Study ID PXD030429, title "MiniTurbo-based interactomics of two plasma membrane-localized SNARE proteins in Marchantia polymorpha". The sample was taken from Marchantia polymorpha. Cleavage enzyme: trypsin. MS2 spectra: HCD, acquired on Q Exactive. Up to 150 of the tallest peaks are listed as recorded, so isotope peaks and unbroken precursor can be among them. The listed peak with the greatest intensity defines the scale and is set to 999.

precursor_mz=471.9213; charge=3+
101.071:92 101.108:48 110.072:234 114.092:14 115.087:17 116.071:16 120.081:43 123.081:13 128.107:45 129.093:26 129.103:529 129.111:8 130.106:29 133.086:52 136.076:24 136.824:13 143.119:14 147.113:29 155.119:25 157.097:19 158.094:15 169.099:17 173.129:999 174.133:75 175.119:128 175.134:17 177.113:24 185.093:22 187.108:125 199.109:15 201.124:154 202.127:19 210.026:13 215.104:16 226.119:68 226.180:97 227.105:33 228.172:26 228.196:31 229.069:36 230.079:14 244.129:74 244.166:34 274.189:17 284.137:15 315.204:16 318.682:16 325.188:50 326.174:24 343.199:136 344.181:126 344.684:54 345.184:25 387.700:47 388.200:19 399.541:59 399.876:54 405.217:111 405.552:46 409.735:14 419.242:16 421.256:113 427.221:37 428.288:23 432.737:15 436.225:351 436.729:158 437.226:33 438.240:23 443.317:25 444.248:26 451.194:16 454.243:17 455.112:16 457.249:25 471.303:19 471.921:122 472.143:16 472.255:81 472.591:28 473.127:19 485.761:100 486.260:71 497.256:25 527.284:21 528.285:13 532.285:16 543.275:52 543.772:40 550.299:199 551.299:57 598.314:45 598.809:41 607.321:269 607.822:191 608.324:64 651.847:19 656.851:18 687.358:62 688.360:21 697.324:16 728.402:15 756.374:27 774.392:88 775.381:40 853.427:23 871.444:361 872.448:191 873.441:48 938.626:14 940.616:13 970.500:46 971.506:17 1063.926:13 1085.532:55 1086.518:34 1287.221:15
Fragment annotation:
ion	m/z
y1	175.119
y2	274.189
y3	421.256
y4	550.299
y5	687.358
y5++	344.181
y6	774.392
y6++	387.700
y7	871.444
y7++	436.225
y8	970.500
y8++	485.761
y9	1085.532
y9++	543.275
y10++	607.321
y10+++	405.217
y11++	656.851
y11+++	438.240
b2	201.124
b4	444.248
b8++	432.737
b9++	497.256
y1-NH3	158.094
y4-H2O	532.285
y6-H2O	756.374
y7-H2O	853.427
y10-H2O++	598.314
b4-NH3	427.221
a2	173.129
precursor+++	471.921
int. PS-CO	157.097
int. PS	185.093
int. DV-CO	187.108
int. DV	215.104
int. VK	228.172
int. KD	244.129
int. VKD	343.199
int. PSHE	451.194
immonium K	101.108
immonium H	110.072
immonium F	120.081
a2 isotope	174.133
a2 2nd isotope	175.134
b2 isotope	202.127
y5++ isotope	344.684
y5++ 2nd isotope	345.184
y6++ isotope	388.200
y10+++ isotope	405.552
y7++ isotope	436.729
y7++ 2nd isotope	437.226
precursor+++ isotope	472.255
precursor+++ 2nd isotope	472.591
y8++ isotope	486.260
y9++ isotope	543.772
y4 isotope	551.299
y10++ isotope	607.822
y10++ 2nd isotope	608.324
y5 isotope	688.360
y7 isotope	872.448
y8 isotope	971.506
ID: TVKDVPSHEFVR 0.99
Mods: none
Molecular formula: C63H100N18O19
Calculated mass: 1412.7412 Da
Precursor error: +0.6 ppm